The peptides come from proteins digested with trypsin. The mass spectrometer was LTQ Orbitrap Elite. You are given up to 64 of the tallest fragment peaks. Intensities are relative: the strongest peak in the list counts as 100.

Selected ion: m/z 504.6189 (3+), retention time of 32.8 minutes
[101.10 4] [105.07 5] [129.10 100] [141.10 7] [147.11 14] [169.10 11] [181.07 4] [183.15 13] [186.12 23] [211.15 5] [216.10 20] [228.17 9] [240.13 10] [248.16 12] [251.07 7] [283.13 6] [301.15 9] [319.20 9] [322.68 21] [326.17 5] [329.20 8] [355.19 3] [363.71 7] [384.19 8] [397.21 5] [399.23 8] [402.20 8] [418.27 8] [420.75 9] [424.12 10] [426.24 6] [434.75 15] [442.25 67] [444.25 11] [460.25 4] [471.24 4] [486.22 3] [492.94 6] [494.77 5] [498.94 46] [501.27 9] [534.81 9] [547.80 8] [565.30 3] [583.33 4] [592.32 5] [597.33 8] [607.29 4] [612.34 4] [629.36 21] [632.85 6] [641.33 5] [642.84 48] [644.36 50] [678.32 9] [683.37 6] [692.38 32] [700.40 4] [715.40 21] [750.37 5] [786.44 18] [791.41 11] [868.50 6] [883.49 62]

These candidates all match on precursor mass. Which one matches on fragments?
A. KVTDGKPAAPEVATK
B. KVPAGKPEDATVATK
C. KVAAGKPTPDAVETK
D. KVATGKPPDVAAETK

Result: A, KVTDGKPAAPEVATK.

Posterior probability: 99%
Labelled peaks:
ion	m/z
y1-H2O	129.10
y1	147.11
internal PA	169.10
internal GK	186.12
b2-NH3	211.15
internal PAA	240.13
y2	248.16
internal DGK	301.15
y3	319.20
y6²⁺	322.68
internal PEV	326.17
b7²⁺	363.71
internal APEV	397.21
b8²⁺	399.23
internal TDGK	402.20
y4	418.27
b4-H2O	426.24
b9²⁺	434.75
y9²⁺	442.25
b4	444.25
precursor-NH3³⁺	498.94
b5	501.27
y11²⁺	534.81
b11²⁺	547.80
internal PAAPEV	565.30
y12²⁺	592.32
b12²⁺	597.33
b6-NH3	612.34
b6	629.36
b13²⁺	632.85
y13²⁺	642.84
y6	644.36
b14²⁺	683.37
y14²⁺	692.38
y7	715.40
y8	786.44
b9	868.50
y9	883.49